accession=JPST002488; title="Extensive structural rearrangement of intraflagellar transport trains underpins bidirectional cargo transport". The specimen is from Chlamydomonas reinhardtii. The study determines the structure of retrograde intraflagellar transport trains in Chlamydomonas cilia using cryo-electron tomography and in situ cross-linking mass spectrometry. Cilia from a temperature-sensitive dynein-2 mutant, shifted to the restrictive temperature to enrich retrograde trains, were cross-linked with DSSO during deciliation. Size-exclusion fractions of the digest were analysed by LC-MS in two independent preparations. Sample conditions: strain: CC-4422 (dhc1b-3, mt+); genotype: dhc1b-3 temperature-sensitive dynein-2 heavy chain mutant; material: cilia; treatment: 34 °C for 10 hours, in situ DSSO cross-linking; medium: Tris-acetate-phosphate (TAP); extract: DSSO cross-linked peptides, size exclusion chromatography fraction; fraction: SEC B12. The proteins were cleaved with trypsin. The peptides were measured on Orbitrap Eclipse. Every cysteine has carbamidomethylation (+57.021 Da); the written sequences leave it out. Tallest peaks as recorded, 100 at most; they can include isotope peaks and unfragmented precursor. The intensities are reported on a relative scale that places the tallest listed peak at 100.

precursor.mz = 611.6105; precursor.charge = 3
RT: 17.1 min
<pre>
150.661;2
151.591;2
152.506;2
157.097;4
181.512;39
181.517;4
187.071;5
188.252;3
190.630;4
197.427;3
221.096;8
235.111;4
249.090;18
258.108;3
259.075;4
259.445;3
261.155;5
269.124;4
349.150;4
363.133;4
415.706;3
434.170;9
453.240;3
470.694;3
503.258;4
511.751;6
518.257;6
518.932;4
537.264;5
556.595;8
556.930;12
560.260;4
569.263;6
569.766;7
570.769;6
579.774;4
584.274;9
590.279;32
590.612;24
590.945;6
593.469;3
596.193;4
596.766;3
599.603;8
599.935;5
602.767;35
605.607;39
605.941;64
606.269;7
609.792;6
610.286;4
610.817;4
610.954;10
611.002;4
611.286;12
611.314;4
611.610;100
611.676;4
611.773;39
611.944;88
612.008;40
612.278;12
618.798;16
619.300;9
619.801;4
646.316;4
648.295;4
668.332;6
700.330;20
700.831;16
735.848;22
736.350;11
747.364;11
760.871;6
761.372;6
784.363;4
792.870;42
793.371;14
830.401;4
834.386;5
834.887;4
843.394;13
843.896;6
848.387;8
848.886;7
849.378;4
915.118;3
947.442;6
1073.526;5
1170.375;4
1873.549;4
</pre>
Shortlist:
1) M[Oxidation]TNAYVDKM[Oxidation]TQEQGGK, probability 99%
Mods: oxidation on M1 and oxidation on M9
Precursor mass error: +0.9 ppm
Matched intensity: 65%
Backbone bonds with an ion: 11 of 15
Observed mass: 1831.810 Da
Residues whose order the peaks leave open: K8-M9, E12-Q13, G14-K16
Assigned peaks:
ion	m/z
p^3	611.610
p^3 iso1	611.944
p-NH3^3	605.941
y14^2	792.870
p-H2O^3	605.607
p-CH4SO^3	590.279
p-CH4SO^3 iso1	590.612
y13^2	735.848
y12^2	700.330
b2	249.090
y12^2 iso1	700.831
y11^2	618.798
y14^2 iso1	793.371
y15^2	843.394
p^3 iso2	612.278
y7	747.364
y13^2 iso1	736.350
y11^2 iso1	619.300
b4	434.170
a2	221.096
y10^2 iso1	569.766
y5	518.257
y12-CH4SO^2	668.332
y15^2 iso1	843.896
y10^2	569.263
y14-CH4SO^2 iso1	761.372
y11-H2O^2	609.792
y14-CH4SO^2	760.871
p-CH4SO^3 iso2	590.945
y9^2	511.751
y3	261.155
y10-CH4SO	1073.526
y10-CH4SO^2	537.264
y15-H2O^2	834.386
y14-NH3^2	784.363
y11^2 iso2	619.801
y15-H2O^2 iso1	834.887
y10-H2O^2	560.260
y8-CH4SO	830.401
b3	363.133
y6	646.316
int NAY	349.150
int QE	258.108